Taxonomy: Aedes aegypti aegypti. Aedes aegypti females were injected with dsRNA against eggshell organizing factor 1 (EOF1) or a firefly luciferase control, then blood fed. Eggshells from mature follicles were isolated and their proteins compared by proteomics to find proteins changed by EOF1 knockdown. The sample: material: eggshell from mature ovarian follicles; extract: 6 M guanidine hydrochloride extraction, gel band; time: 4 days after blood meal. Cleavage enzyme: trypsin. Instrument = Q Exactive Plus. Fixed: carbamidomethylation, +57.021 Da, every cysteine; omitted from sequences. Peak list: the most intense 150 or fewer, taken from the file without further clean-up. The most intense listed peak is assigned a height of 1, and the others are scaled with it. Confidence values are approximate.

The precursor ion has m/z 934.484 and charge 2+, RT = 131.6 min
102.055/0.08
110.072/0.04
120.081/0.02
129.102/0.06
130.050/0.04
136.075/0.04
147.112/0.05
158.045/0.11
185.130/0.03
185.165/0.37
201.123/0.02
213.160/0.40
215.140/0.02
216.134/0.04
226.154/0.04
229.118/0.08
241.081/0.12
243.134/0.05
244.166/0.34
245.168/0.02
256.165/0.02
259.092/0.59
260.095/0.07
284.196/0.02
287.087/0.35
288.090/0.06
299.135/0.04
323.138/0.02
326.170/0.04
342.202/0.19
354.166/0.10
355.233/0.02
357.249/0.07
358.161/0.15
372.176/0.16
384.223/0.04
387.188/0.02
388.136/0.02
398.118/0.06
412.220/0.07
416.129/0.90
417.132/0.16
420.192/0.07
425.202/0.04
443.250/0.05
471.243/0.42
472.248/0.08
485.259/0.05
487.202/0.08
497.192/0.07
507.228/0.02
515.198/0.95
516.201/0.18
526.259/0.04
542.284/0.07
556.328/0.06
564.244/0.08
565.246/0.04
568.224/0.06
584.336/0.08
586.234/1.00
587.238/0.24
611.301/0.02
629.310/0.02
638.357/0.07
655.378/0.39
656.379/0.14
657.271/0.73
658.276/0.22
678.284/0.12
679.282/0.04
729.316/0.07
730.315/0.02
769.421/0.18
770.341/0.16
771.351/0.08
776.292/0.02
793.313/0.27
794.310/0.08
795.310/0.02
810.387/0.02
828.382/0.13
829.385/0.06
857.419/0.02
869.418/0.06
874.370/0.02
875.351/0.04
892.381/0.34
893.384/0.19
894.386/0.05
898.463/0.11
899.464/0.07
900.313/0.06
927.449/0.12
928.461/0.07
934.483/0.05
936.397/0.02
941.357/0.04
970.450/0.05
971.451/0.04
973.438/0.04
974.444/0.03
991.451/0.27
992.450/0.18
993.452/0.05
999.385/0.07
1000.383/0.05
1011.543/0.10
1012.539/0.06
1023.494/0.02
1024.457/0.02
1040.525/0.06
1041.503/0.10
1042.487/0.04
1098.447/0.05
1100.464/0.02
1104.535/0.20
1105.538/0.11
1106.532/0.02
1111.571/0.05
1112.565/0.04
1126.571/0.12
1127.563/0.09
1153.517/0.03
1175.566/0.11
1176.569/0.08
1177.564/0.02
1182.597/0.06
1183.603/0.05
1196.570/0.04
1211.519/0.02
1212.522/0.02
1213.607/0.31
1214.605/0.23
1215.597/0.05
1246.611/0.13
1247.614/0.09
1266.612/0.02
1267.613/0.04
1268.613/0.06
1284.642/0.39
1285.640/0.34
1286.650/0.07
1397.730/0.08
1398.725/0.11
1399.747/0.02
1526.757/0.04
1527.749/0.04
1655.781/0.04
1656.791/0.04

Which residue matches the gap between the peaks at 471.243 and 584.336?
The gap equals 113.093 and corresponds to leucine or isoleucine (L/I), which has a residue mass of 113.084.

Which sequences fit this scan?
LVEEIASDLENPSNLPK
Confidence in the match: almost certain, 99%

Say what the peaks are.
147.11: y1
244.17: y2
357.25: y3
769.42: y7
898.46: y8
1011.54: y9
1126.57: y10
1284.64: y12
1397.73: y13
1526.76: y14
213.16: b2
342.20: b3
471.24: b4
584.34: b5
857.42: b8
1213.61: b11
129.10: y1-H2O
226.15: y2-H2O
638.36: y6-NH3
1266.61: y12-H2O
1267.61: y12-NH3
869.42: y16-NH3++
1196.57: b11-NH3
185.17: a2
443.25: a4
934.48: precursor++
299.14: int NPS
354.17: int EEI-H2O
358.16: int VEE
372.18: int EEI
387.19: int IASD
412.22: int PSNL
102.06: immonium E
245.17: y2 M+1
472.25: b4 M+1
899.46: y8 M+1
1012.54: y9 M+1
1214.61: b11 M+1
1268.61: y12-NH3 M+1
1285.64: y12 M+1
1286.65: y12 M+2
1398.73: y13 M+1
1527.75: y14 M+1

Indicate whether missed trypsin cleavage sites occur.
None.

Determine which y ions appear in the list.
y1, y2, y3, y7, y8, y9, y10, y12, y13 and y14.

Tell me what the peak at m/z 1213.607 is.
At m/z 1213.607: b11, corresponding to the first 11 residues (LVEEIASDLEN), charge 1+.